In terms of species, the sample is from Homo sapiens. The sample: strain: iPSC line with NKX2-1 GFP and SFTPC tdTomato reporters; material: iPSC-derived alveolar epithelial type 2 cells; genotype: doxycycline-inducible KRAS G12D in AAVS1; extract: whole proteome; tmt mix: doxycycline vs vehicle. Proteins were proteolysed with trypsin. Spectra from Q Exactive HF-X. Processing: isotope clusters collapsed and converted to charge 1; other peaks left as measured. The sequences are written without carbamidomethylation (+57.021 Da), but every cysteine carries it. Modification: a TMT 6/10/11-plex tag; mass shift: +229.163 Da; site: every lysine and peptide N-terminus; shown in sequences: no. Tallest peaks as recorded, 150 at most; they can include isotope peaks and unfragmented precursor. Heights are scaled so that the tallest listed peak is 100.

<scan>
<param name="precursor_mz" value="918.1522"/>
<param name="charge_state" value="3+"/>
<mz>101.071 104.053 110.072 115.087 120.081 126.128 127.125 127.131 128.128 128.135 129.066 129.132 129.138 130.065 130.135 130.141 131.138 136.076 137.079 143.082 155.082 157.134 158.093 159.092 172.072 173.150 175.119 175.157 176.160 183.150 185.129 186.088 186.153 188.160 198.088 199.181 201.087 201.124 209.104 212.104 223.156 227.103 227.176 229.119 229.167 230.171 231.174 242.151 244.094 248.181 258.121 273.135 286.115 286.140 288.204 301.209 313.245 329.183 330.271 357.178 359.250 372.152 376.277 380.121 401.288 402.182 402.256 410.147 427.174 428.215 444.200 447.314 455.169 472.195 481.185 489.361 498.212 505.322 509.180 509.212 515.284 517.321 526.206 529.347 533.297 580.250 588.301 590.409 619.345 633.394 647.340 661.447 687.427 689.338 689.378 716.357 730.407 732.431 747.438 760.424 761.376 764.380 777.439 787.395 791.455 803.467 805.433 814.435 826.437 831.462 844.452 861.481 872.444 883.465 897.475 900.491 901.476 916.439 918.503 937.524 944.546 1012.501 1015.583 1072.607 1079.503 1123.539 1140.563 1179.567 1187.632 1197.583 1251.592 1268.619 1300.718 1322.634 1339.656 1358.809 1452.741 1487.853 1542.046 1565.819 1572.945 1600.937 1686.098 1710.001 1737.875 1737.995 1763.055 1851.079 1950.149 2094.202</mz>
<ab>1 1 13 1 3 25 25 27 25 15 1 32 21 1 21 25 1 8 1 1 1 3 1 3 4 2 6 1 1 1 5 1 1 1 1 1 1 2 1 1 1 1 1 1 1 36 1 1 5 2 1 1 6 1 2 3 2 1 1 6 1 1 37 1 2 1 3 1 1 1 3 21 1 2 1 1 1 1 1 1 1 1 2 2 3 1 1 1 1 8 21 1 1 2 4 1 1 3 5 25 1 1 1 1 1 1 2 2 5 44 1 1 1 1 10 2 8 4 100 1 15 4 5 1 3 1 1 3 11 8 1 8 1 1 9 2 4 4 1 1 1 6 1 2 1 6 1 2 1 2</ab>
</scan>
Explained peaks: b6 831.46 | intact tag 230.17 | reporter ion 129.13 | reporter ion 127.13 | reporter ion 128.13 | b5 760.42 | reporter ion 127.13 | reporter ion 130.14 | reporter ion 126.13 | reporter ion 130.14 | reporter ion 129.14 | b4 647.34 | reporter ion 128.14 | b7 944.55 | imm(H) 110.07 | b10 1187.63 | y7 897.48 | y12 1339.66 | y11 1268.62 | y10 1197.58 | y1 175.12 | int. LAGD 357.18 | b8 1015.58 | int. LA 185.13 | y6 826.44 | int. QD 244.09 | y13 1452.74 | y5 689.38 | y8 1012.50 | b3 533.30 | a5 732.43 | y10-H2O 1179.57 | b1 301.21 | b2 402.26 | int. LA-CO 157.13 | y2 288.20 | int. DI-CO 201.12 | y4 529.35 | y3 401.29 | b6-NH3 814.44 | imm(M) 104.05 | y9 1140.56 | imm(Q) 101.07 | b9 1072.61 | int. QL 242.15 | int. DI 229.12 | b11 1300.72 | intact tag M+1 231.17 | int. GDI 286.14 | int. AG 129.07 | y9-NH3 1123.54 | int. IL 227.18 | int. AH 209.10 | int. GQ 186.09 | y1-NH3 158.09 | int. CQL 402.18 | int. IL-CO 199.18 | a4 619.35 | y14 1565.82 | b3-H2O 515.28 | a6 803.47 | int. AA-CO 115.09 | y11-NH3 1251.59 | int. AGQD 372.15 | y12-NH3 1322.63 | int. AA 143.08 | reporter ion 131.14 | y16 1737.88
Best hit: ATMNLALAGDILAAGQDAHCQLLR (firm)
Mods: only the fixed ones
Calculated monoisotopic mass: 2751.4363 Da
Precursor error: -0.6 ppm
Share of listed intensity explained: 63%
Bonds covered: 23 of 23
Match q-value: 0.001
Order taken from the database: none